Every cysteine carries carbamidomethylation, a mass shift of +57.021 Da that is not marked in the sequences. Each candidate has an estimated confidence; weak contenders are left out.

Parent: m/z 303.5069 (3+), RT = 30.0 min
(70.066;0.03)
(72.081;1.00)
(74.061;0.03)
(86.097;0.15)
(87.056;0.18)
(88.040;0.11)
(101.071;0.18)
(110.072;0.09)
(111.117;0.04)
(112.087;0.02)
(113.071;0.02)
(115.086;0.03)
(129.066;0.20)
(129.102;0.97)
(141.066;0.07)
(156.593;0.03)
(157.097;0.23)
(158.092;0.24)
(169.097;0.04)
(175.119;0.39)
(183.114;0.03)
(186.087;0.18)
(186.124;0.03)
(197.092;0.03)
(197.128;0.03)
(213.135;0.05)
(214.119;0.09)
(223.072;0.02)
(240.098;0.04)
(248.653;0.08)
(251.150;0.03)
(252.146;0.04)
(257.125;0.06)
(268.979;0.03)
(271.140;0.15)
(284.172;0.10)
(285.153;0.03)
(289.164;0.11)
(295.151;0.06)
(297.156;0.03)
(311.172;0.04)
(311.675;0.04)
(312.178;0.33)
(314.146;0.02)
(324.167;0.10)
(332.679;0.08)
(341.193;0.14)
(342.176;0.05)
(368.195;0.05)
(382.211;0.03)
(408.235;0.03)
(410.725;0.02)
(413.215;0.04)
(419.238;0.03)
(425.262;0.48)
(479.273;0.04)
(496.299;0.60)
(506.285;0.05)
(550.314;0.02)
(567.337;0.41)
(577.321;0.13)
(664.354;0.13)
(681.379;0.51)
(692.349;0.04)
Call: AGVNAALHR
ID confidence: confident
Modifications: none; Calculated mass: 907.4988 Da; Explained intensity: 87%; Bonds covered: 8 of 8; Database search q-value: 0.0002
Explained peaks: 175.12 y1+; 312.18 y2+; 156.59 y2++; 425.26 y3+; 213.14 y3++; 496.30 y4+; 248.65 y4++; 567.34 y5+; 284.17 y5++; 681.38 y6+; 341.19 y6++; 419.24 y8++; 129.07 b2+; 342.18 b4+; 413.22 b5+; 158.09 y1-NH3+; 295.15 y2-NH3+; 408.24 y3-NH3+; 479.27 y4-NH3+; 550.31 y5-NH3+; 664.35 y6-NH3+; 332.68 y6-NH3++; 382.21 y7-NH3++; 410.73 y8-NH3++; 324.17 b4-H2O+; 101.07 a2+; 129.10 internal-GV-CO; 157.10 internal-GV; 186.09 internal-NA; 186.12 internal-VN-CO; 214.12 internal-VN; 251.15 internal-LH; 257.13 internal-NAA; 271.14 internal-GVN; 72.08 imm. V; 86.10 imm. L/I; 87.06 imm. N; 110.07 imm. H; 112.09 imm. R-NH3

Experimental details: The specimen is from Segatella baroniae B14. Sample details: strain: B14; material: cells; medium: M2-B. The digestion used trypsin. Fragmentation was carried out by HCD, with Q Exactive HF as the instrument.